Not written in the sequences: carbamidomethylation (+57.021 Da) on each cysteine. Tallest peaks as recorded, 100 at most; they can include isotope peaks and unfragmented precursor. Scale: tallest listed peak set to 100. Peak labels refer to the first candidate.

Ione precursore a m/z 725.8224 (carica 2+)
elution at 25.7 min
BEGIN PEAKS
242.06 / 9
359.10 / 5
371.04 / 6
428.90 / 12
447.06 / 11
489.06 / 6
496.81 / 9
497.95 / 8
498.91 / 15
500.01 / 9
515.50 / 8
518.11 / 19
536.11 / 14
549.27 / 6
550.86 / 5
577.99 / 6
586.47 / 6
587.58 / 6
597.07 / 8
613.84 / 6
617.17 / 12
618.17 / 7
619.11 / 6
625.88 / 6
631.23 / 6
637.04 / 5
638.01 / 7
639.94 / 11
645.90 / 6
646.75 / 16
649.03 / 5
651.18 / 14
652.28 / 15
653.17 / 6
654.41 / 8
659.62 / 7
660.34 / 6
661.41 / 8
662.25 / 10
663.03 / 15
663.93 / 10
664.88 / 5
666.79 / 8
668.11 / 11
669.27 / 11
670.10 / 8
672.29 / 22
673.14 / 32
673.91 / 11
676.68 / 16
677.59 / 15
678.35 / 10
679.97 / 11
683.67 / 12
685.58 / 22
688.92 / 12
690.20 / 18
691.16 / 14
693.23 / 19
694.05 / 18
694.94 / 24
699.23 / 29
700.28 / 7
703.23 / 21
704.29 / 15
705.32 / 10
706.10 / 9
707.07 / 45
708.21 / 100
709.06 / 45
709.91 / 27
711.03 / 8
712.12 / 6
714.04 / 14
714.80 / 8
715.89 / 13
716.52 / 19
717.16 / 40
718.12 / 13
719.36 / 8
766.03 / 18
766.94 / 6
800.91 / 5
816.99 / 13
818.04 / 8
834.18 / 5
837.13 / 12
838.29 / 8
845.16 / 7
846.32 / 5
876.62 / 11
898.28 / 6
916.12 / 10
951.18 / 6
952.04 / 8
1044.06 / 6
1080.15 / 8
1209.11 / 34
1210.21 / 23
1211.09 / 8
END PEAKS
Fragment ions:
mz,ion
242.06,b2
371.04,b3
518.11,y4-H2O
536.11,y4
597.07,b5-NH3
651.18,y5
668.11,b6-NH3
716.52,precursor-H2O++
766.03,y6
766.94,y6 isotope
837.13,y7
838.29,y7 isotope
951.18,y8
1044.06,b9
1080.15,y9
1209.11,y10
1210.21,y10 isotope
Sequences that fit:
- IQEENADDEIM[Oxidation]K, very strong, 99%
Error: +0.6 ppm
Intensity explained: 17%
Bonds covered: 8 of 11
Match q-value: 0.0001
Measured neutral mass: 1449.630 Da

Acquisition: Proteins were proteolysed with trypsin. Peptide fragmentation: CID. Fragment tolerance: 0.5 m/z.